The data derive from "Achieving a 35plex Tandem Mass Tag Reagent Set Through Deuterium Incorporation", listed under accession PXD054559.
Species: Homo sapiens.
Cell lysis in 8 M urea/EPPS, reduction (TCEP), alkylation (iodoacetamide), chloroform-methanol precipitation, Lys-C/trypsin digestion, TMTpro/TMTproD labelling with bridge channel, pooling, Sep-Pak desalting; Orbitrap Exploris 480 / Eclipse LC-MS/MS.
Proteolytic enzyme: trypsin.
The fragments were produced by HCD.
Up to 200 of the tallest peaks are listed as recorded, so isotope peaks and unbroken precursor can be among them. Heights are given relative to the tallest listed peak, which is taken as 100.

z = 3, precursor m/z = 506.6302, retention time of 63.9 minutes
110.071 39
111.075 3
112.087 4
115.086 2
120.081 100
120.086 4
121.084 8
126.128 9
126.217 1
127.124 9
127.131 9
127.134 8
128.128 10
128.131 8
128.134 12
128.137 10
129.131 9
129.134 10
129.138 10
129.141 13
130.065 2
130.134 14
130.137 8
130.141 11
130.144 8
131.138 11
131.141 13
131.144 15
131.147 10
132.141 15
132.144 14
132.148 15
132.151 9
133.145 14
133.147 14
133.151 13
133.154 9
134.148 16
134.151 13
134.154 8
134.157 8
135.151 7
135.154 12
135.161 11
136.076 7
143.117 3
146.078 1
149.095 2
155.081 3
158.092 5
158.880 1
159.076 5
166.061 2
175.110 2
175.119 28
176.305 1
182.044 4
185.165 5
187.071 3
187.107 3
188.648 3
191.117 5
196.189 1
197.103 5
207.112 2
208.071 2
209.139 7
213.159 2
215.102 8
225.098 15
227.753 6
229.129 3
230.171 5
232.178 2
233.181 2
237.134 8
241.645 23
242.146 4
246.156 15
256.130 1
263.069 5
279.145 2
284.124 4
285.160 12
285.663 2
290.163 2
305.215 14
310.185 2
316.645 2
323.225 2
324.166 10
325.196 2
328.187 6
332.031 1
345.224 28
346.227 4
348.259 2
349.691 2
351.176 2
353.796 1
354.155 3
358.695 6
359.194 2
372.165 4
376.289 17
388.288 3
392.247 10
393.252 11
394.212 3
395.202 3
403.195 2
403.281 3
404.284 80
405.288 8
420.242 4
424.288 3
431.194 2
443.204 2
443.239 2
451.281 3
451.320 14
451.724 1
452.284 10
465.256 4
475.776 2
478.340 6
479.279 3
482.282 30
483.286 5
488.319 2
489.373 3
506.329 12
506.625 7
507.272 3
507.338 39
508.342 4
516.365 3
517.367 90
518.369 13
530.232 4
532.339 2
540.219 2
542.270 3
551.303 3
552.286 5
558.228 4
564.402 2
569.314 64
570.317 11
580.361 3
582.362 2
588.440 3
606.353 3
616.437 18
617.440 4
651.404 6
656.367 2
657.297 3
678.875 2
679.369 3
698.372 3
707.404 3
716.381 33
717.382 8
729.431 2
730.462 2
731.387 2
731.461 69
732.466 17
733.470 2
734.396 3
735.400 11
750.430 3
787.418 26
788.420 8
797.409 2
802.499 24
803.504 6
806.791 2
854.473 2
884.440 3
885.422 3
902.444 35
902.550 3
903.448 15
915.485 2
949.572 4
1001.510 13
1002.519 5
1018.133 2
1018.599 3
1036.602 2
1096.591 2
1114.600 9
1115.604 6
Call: (+304.21)-VLVDAFSHVAR
Probability: 0.99
Modified residues: a TMTpro tag on the N-terminus; Molecular formula: C63[13C]7H113N17[15N]2O18; Calculated monoisotopic mass: 1516.8687 Da; Intensity explained: 82%; Bonds covered: 10 of 10; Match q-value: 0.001; Protein match: Regulation of nuclear pre-mRNA domain-containing protein 1B (RPRD1B, Q9NQG5); Neutral mass: 1516.869 Da; Termini: one end was not made by the enzyme; Order not shown by the fragments: none
Ion assignments: 120.081 imm F, 517.367 b2, 404.284 b1, 731.461 b4, 569.314 y5, 110.071 imm H, 902.444 y8, 716.381 y6, 482.282 y4, 175.119 y1, 345.224 y3, 787.418 y7, 802.499 b5, 241.645 y4(2+), 616.437 b3, 732.466 b4 isotope, 376.289 a1, 134.148 tag reporter, 132.148 tag reporter, 132.141 tag reporter, 131.144 tag reporter, 225.098 SH internal, 903.448 y8 isotope, 246.156 y2, 133.145 tag reporter, 133.147 tag reporter, 130.134 tag reporter, 132.144 tag reporter, 305.215 cleaved tag, 1001.510 y9, 129.141 tag reporter, 133.151 tag reporter, 131.141 tag reporter, 134.151 tag reporter, 518.369 b2 isotope, 135.154 tag reporter, 285.160 y5(2+), 128.134 tag reporter, 130.141 tag reporter, 570.317 y5 isotope, 131.138 tag reporter, 135.161 tag reporter, 128.128 tag reporter, 129.138 tag reporter, 128.137 tag reporter, 131.147 tag reporter, 324.166 SHV internal, 129.134 tag reporter, 127.131 tag reporter, 126.128 tag reporter, 1114.600 y10, 132.151 tag reporter, 133.154 tag reporter, 129.131 tag reporter, 127.124 tag reporter, 130.137 tag reporter, 130.144 tag reporter, 215.102 VD internal, 134.157 tag reporter, 405.288 b1 isotope, 717.382 y6 isotope, 121.084 imm F isotope, 134.154 tag reporter, 128.131 tag reporter, 788.420 y7 isotope, 237.134 HV internal, 127.134 tag reporter, 209.139 HV-CO internal, 135.151 tag reporter, 358.695 y6(2+), 803.504 b5 isotope, 1115.604 y10 isotope, 328.187 LVD internal, 1002.519 y9 isotope, 552.286 y5-NH3, 483.286 y4 isotope, 185.165 LV-CO internal, 158.092 y1-NH3, 197.103 SH-CO internal, 159.076 DA-CO internal, 465.256 y4-NH3, 346.227 y3 isotope, 372.165 FSH internal, 112.087 imm R-NH3, 242.146 y4(2+) isotope, 949.572 b6, 617.440 b3 isotope, 551.303 y5-H2O, 489.373 a2, 394.212 y7(2+), 884.440 y8-H2O, 187.071 DA internal, 229.129 y2-NH3, 885.422 y8-NH3, 187.107 VD-CO internal, 395.202 SHVA internal, 588.440 a3, 698.372 y6-H2O, 111.075 imm H isotope, 354.155 FSH-H2O internal, 443.204 AFSH internal, 213.159 LV internal, 349.691 y6-H2O(2+), 285.663 y5(2+) isotope, 1036.602 b7, 1096.591 y10-H2O, 733.470 b4 2nd isotope, 359.194 y6(2+) isotope, 451.724 y8(2+)